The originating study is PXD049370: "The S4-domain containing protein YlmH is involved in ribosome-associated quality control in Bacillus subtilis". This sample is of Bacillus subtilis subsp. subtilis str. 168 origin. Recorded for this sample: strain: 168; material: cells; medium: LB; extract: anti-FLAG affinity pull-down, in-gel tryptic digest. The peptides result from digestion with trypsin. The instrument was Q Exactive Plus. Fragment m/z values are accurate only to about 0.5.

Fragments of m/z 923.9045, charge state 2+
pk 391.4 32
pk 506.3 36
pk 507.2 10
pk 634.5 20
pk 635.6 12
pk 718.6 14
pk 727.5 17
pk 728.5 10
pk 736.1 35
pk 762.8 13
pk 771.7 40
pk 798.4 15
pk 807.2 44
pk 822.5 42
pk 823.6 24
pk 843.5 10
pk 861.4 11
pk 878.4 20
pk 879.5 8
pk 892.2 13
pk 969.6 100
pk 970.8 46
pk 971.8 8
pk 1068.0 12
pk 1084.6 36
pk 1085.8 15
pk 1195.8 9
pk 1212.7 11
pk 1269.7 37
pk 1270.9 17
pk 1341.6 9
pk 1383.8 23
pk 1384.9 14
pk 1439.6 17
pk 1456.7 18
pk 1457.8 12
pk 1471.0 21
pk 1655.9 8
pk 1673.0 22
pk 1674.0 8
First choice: SFAASNGQDFGMKDTDR
Match confidence: 99%
Chemical formula: C76H115N23O29S
Calculated monoisotopic mass: 1845.7952 Da
Error: -0.4 ppm
Matched intensity: 77%
Cleavages seen: 12 of 16
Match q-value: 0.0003
Protein: DNA topoisomerase 4 subunit A (parC, Q45066)
Measured neutral mass: 1845.794 Da
Order not fixed by the main ion series: S1-F2, G11-M12, T15-R17
Fragment matches:
391.4: y3
506.3: y4
634.5: y5
822.5: y7
969.6: y8
1084.6: y9
1212.7: y10
1269.7: y11
1383.8: y12
736.1: y13++
771.7: y14++
807.2: y15++
878.4: b9
1341.6: b13
1456.7: b14
861.4: b9-NH3
1655.9: b16-NH3
507.2: y4 isotope
823.6: y7 isotope
879.5: b9 isotope
970.8: y8 isotope
1085.8: y9 isotope
1270.9: y11 isotope
1384.9: y12 isotope
1457.8: b14 isotope